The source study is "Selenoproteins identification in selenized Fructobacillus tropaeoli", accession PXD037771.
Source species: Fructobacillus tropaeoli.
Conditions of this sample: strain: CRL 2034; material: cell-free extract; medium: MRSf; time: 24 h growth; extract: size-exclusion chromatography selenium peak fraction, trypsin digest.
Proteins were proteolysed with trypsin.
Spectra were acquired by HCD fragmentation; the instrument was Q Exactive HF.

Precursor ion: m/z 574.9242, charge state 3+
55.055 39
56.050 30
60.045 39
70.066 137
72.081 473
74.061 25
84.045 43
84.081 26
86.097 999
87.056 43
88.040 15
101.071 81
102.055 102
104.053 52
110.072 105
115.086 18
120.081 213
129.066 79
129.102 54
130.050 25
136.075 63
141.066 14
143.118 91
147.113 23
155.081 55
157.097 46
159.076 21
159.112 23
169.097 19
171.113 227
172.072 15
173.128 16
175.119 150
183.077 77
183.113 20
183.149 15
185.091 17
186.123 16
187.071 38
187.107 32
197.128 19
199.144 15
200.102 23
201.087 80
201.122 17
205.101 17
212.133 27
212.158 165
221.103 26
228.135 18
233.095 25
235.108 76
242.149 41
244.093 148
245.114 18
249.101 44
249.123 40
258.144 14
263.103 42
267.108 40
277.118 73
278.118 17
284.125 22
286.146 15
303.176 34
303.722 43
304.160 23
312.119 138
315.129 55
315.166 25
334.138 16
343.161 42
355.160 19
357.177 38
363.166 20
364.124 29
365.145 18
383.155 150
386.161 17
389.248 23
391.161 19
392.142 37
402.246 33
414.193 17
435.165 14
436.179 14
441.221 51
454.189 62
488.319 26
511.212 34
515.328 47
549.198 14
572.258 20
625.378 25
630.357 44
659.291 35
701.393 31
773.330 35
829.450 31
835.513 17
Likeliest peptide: LGADFEMSVNSMHER
Confidence: 99%
Modified residues: none | Molecular formula: C71H111N21O25S2 | Calculated monoisotopic mass: 1721.7501 Da | Precursor error: +0.4 ppm | Share of listed intensity explained: 61% | Cleavages seen: 9 of 14 | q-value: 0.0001 | Protein match: Elongation factor G (fusA, A0A3F3HA15) | Residues: 150-164 | Measured neutral mass: 1721.751 Da
Annotated peaks: 175.12 (y1); 304.16 (y2); 441.22 (y3); 572.26 (y4); 659.29 (y5); 773.33 (y6); 171.11 (b2); 242.15 (b3); 357.18 (b4); 286.15 (y2-H2O); 278.12 (y4-NH3^2+); 143.12 (a2); 101.07 (int GA-CO); 129.07 (int GA); 159.08 (int AD-CO); 159.11 (int SV-CO); 169.10 (int SV-H2O); 187.07 (int AD); 187.11 (int SV); 235.11 (int DF-CO); 244.09 (int GAD); 249.12 (int FE-CO); 263.10 (int DF); 267.11 (int HE); 277.12 (int FE); 334.14 (int ADF); 391.16 (int GADF); 392.14 (int DFE); 60.05 (imm S); 72.08 (imm V); 84.05 (imm E-H2O); 86.10 (imm L/I); 87.06 (imm N); 88.04 (imm D); 102.06 (imm E); 104.05 (imm M); 110.07 (imm H); 120.08 (imm F)